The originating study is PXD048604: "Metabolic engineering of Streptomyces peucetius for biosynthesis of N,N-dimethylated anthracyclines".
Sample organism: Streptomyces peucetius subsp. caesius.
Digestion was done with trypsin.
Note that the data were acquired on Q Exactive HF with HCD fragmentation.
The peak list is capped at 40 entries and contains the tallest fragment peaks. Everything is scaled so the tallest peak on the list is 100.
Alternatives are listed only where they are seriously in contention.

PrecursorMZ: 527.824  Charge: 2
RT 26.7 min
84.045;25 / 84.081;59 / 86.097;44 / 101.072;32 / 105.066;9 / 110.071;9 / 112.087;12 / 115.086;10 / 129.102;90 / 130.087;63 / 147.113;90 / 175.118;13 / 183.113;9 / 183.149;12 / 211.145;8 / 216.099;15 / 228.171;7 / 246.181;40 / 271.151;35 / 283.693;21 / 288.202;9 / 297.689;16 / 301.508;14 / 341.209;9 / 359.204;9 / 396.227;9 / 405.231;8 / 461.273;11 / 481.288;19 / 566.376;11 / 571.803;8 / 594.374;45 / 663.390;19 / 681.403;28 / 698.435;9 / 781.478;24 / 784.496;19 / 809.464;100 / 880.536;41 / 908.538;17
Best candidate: GGRPLLSQVK
Estimated probability: 99%
Other contenders: none
Modifications: none | Molecular formula: C46H83N15O13 | Theoretical neutral mass: 1053.6295 Da | Matched intensity: 86% | Bonds covered: 6 of 9 | Source protein: TerD family protein (OGH68_08220, A0ABY6I3K0) | Protein positions: 231-240 | Measured neutral mass: 1053.633 Da
Ion assignments: 147.113: y1; 246.181: y2; 461.273: y4; 784.496: y7; 271.151: b3; 481.288: b5; 594.374: b6; 297.689: b6²⁺; 681.403: b7; 341.209: b7²⁺; 809.464: b8; 405.231: b8²⁺; 908.538: b9; 129.102: y1-H2O; 130.087: y1-NH3; 228.171: y2-H2O; 663.390: b7-H2O; 396.227: b8-H2O²⁺; 566.376: a6; 880.536: a9; 183.149: internal PL-CO; 211.145: internal PL; 216.099: internal SQ; 84.045: Imm-Q-NH3; 84.081: Imm-K-NH3; 86.097: Imm-L/I; 101.072: Imm-Q; 112.087: Imm-R-NH3